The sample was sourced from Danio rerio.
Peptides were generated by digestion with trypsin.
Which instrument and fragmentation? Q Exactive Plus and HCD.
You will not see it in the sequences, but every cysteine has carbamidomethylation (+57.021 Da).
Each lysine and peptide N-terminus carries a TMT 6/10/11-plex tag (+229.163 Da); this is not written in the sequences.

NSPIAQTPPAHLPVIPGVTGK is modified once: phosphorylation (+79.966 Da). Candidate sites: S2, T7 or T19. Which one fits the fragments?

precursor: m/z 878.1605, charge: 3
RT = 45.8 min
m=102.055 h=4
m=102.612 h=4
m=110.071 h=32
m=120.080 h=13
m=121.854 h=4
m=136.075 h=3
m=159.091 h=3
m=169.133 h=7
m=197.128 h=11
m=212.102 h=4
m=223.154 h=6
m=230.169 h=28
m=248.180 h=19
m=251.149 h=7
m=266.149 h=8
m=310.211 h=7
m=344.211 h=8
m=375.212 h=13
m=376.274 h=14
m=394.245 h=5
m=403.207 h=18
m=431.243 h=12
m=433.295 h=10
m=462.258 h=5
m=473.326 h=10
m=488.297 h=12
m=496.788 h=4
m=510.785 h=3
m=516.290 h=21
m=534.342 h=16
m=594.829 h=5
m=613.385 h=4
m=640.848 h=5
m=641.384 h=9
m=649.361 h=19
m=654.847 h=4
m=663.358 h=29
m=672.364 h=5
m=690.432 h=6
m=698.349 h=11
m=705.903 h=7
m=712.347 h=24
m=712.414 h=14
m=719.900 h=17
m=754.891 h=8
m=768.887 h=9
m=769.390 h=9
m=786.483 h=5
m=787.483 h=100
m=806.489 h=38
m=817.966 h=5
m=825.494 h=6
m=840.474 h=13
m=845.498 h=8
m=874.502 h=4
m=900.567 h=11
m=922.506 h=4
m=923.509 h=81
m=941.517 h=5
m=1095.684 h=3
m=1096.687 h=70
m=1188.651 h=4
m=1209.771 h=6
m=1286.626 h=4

It is T7, and not S2, that fits b2 at 431.243, b5 at 712.414 and b6 at 840.474. Modification at T7 explains y6 at 787.483, y14^2 at 806.489 and y9 at 1096.687; modification at T19 does not. Modification site T7, peptide NSPIAQT(ph)PPAHLPVIPGVTGK.

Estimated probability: 0.99
Peak annotations:
- imm(H), 110.071
- int. PV-28, 169.133
- int. PV, 197.128
- int. HL-28, 223.154
- whole tag, 230.169
- int. HL, 251.149
- int. PPA, 266.149
- int. LPV, 310.211
- b1, 344.211
- y1, 376.274
- y6^2, 394.245
- int. PPAH, 403.207
- b2, 431.243
- y2, 433.295
- int. PPAHL, 516.290
- y3, 534.342
- a4, 613.385
- b4, 641.384
- b11-98^2, 663.358
- y5, 690.432
- b11^2, 712.347
- b5, 712.414
- b12-98^2, 719.900
- b12^2, 768.887
- b12^2 M+1, 769.390
- y6, 787.483
- y14^2, 806.489
- b14-98^2, 817.966
- b6, 840.474
- parent-98^3, 845.498
- b15-98^2, 874.502
- y7, 900.567
- b7-98, 923.509
- y9, 1096.687
- b10-98, 1188.651
- y10, 1209.771
- b10, 1286.626